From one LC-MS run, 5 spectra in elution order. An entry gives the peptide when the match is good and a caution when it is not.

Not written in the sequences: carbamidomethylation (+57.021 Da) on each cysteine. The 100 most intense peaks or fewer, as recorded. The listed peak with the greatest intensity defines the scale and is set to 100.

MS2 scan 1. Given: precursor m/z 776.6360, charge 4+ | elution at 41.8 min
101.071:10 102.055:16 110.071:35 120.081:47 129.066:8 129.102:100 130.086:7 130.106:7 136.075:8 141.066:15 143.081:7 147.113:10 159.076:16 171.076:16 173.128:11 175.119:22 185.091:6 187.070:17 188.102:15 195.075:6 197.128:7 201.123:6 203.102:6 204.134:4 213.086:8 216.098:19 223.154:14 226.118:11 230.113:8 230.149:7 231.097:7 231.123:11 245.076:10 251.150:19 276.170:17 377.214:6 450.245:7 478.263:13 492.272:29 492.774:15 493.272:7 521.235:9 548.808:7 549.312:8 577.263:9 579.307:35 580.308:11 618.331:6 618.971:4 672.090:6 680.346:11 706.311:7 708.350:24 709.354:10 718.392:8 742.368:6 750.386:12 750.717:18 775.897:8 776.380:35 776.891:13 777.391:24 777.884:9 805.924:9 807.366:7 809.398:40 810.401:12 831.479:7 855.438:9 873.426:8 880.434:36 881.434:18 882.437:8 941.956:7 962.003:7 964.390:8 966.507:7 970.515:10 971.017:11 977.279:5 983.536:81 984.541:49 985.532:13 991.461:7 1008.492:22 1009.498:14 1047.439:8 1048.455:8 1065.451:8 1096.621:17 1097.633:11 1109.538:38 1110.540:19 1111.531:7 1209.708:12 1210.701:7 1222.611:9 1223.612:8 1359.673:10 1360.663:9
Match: GEFKDEEETVTTKHIHITQATETTTTR (99%)
Mods: none; Backbone bonds with an ion: 18 of 26; Protein: Clathrin interactor 1 (CLINT1, Q14677); Observed mass: 3102.515 Da
Peaks accounted for: 175.119 y1 | 276.170 y2 | 377.214 y3 | 478.263 y4 | 579.307 y5 | 708.350 y6 | 809.398 y7 | 880.434 y8 | 1008.492 y9 | 1109.538 y10 | 1222.611 y11 | 1359.673 y12 | 680.346 y12++ | 970.515 y17++ | 187.070 b2 | 577.263 b5 | 706.311 b6 | 964.390 b8 | 1065.451 b9 | 231.123 y4-NH3++ | 991.461 y9-NH3 | 962.003 y17-NH3++ | 1047.439 b9-H2O | 807.366 b14-H2O++ | 159.076 a2 | 173.128 int TV-CO | 185.091 int TT-H2O | 201.123 int TV | 203.102 int TT | 213.086 int ET-H2O | 223.154 int HI-CO | 230.113 int TQ | 230.149 int TK | 231.097 int ET | 245.076 int DE | 251.150 int HI | 101.071 imm(Q) | 102.055 imm(E) | 110.071 imm(H) | 120.081 imm(F) | 580.308 y5 iso1 | 709.354 y6 iso1 | 810.401 y7 iso1 | 881.434 y8 iso1 | 882.437 y8 iso2 | 971.017 y17++ iso1 | 1009.498 y9 iso1 | 1110.540 y10 iso1 | 1223.612 y11 iso1

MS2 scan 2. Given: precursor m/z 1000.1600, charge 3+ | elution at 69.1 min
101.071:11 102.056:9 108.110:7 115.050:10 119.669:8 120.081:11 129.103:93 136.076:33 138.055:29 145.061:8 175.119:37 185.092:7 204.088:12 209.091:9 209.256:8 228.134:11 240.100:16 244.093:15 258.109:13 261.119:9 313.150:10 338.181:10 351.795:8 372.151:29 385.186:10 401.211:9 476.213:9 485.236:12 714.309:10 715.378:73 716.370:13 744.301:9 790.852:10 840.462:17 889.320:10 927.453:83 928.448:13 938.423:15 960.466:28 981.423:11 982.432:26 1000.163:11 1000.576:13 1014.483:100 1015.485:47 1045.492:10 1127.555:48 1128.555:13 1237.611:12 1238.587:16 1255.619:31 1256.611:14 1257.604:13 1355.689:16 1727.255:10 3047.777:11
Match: GGEQINKIQQDSGCKVQISPDSGGLPER isolated at M+1 (80%) / GGEQINKIQQ[+0.9840]DSGCKVQISPDSGGLPER (5%) / none of these (15%)
Protein: Far upstream element-binding protein 2 (KHSRP, Q92945); Observed mass: 2997.458 Da (M+1 peak)
Peaks accounted for (first sequence): 175.119 y1 | 401.211 y3 | 715.378 y7 | 927.453 y9 | 1014.483 y10 | 1127.555 y11 | 1255.619 y12 | 115.050 b2 | 244.093 b3 | 372.151 b4 | 485.236 b5 | 840.462 b8 | 1237.611 y12-H2O | 1238.587 y12-NH3 | 145.061 int SG | 185.092 int SP | 228.134 int IN | 240.100 int EQ-H2O | 258.109 int EQ | 101.071 imm(Q) | 102.056 imm(E) | 1015.485 y10 iso1 | 1128.555 y11 iso1

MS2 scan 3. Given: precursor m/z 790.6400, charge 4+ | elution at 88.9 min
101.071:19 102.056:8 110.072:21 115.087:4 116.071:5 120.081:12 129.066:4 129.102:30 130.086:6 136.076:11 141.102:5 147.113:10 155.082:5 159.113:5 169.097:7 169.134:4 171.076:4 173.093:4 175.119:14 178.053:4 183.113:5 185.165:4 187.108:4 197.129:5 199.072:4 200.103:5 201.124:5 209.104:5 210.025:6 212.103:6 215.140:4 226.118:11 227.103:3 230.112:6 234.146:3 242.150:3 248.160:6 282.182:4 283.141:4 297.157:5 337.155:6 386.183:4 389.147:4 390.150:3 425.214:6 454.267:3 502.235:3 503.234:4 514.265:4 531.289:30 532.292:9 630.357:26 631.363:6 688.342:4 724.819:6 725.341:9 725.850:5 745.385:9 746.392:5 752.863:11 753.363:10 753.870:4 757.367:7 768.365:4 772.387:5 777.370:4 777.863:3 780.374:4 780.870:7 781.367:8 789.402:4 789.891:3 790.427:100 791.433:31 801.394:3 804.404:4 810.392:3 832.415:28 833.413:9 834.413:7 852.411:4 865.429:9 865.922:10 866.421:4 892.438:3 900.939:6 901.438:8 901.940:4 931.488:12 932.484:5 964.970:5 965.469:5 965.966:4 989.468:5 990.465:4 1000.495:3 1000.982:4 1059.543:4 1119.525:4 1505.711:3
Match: FTHSEKFTFHLEPQAQATQVSDVPATSR (99%)
Mods: none; Backbone bonds with an ion: 15 of 27; Protein: Coiled-coil domain-containing protein 22 (CCDC22, O60826); Observed mass: 3158.531 Da
Peaks accounted for: 175.119 y1 | 531.289 y5 | 630.357 y6 | 745.385 y7 | 832.415 y8 | 931.488 y9 | 1059.543 y10 | 386.183 b3 | 688.342 b11++ | 752.863 b12++ | 801.394 b13++ | 865.429 b14++ | 900.939 b15++ | 964.970 b16++ | 1000.495 b17++ | 514.265 y5-NH3 | 892.438 b15-NH3++ | 297.157 int PQA | 425.214 int PQAQ | 101.071 imm(Q) | 102.056 imm(E) | 110.072 imm(H) | 120.081 imm(F) | 532.292 y5 iso1 | 631.363 y6 iso1 | 746.392 y7 iso1 | 753.363 b12++ iso1 | 753.870 b12++ iso2 | 833.413 y8 iso1 | 834.413 y8 iso2 | 901.438 b15++ iso1 | 901.940 b15++ iso2 | 932.484 y9 iso1 | 965.469 b16++ iso1 | 965.966 b16++ iso2

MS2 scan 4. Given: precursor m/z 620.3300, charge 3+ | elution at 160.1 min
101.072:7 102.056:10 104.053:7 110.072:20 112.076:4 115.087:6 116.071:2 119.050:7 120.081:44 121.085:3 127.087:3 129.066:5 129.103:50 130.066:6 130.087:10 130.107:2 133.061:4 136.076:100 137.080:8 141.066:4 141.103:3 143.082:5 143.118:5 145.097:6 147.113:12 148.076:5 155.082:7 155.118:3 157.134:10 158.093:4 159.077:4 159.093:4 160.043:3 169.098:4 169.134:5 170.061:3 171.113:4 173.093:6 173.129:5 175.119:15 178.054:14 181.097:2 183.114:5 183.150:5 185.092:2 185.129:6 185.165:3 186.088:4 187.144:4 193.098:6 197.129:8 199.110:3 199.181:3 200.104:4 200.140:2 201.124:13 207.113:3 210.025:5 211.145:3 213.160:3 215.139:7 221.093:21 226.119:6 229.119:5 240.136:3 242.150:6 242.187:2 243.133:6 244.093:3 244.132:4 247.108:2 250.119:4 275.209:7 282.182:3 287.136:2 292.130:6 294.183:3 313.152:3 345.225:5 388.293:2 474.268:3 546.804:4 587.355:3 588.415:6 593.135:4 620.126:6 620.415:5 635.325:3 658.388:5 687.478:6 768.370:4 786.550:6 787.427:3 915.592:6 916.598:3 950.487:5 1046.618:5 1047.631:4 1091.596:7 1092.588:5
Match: YGAATANYMEVVSLLKK isolated at M+1 (80%) / YGAATAN[+0.9840]YMEVVSLLKK (10%)
Deamidation and a 13C precursor both add about 1 Da.
Protein: Glycerol-3-phosphate dehydrogenase, mitochondrial (GPD2, P43304); Observed mass: 1857.968 Da (M+1 peak)
Peaks accounted for (first sequence): 147.113 y1 | 275.209 y2 | 388.293 y3 | 588.415 y5 | 687.478 y6 | 786.550 y7 | 915.592 y8 | 221.093 b2 | 292.130 b3 | 129.103 y1-H2O | 130.087 y1-NH3 | 193.098 a2 | 200.104 int GAA | 226.119 int AAT-H2O | 244.132 int AAT | 287.136 int TAN | 102.056 imm(E) | 104.053 imm(M) | 136.076 imm(Y) | 130.107 y1-H2O iso1 | 137.080 imm(Y) iso1 | 916.598 y8 iso1

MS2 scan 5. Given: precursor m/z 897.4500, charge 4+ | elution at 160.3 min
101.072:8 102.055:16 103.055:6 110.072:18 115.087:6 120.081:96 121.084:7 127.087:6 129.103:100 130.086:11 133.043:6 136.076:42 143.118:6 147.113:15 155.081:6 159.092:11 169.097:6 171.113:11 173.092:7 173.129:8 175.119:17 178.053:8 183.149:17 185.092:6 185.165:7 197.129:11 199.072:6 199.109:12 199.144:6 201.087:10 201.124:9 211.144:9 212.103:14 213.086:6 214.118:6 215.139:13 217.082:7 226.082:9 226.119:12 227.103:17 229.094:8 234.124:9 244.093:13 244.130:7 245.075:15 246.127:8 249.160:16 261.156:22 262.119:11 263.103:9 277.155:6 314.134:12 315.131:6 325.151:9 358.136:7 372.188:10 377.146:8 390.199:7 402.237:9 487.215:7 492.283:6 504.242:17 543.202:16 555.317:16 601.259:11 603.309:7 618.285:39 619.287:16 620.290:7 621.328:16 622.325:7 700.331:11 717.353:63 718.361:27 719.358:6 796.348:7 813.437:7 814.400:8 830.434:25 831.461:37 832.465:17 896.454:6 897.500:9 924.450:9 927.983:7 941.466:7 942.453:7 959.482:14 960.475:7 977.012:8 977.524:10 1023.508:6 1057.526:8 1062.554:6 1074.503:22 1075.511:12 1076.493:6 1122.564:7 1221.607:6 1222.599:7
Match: YLKSEPIPESNDGPVKVVVAENFDEIVNNENK (99%)
Mods: none; Backbone bonds with an ion: 14 of 31; Protein: Protein disulfide-isomerase A3 (PDIA3, P30101); Observed mass: 3585.771 Da
Peaks accounted for: 147.113 y1 | 261.156 y2 | 390.199 y3 | 504.242 y4 | 618.285 y5 | 717.353 y6 | 830.434 y7 | 959.482 y8 | 1074.503 y9 | 277.155 b2 | 492.283 b4 | 621.328 b5 | 831.461 b7 | 977.012 b18++ | 129.103 y1-H2O | 130.086 y1-NH3 | 244.130 y2-NH3 | 372.188 y3-H2O | 487.215 y4-NH3 | 601.259 y5-NH3 | 700.331 y6-NH3 | 941.466 y8-H2O | 942.453 y8-NH3 | 603.309 b5-H2O | 249.160 a2 | 127.087 int GP-CO | 143.118 int VA-CO | 155.081 int GP | 171.113 int VA | 173.092 int AE-CO | 183.149 int PI-CO | 197.129 int PV | 199.072 int SE-H2O | 199.109 int EP-CO | 199.144 int VV | 201.087 int AE | 211.144 int PI | 214.118 int VN | 217.082 int SE | 226.082 int EN-H2O | 227.103 int EP | 229.094 int NN | 234.124 int NF-CO | 244.093 int EN | 262.119 int NF | 263.103 int FD | 314.134 int SEP | 315.131 int AEN | 358.136 int NNE | 377.146 int NFD | 543.202 int PESND | 102.055 imm(E) | 120.081 imm(F) | 136.076 imm(Y) | 121.084 imm(F) iso1 | 619.287 y5 iso1 | 620.290 y5 iso2 | 718.361 y6 iso1 | 719.358 y6 iso2 | 832.465 b7 iso1 | 1075.511 y9 iso1

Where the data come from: Sample species: Homo sapiens. Sample conditions: material: peripheral blood mononuclear cells; treatment: inflammatory stimulation; extract: cytoplasmic protein fraction; method: Q Exactive, shotgun LC-MS/MS. Protease for the digest: trypsin. Fragmentation used: HCD.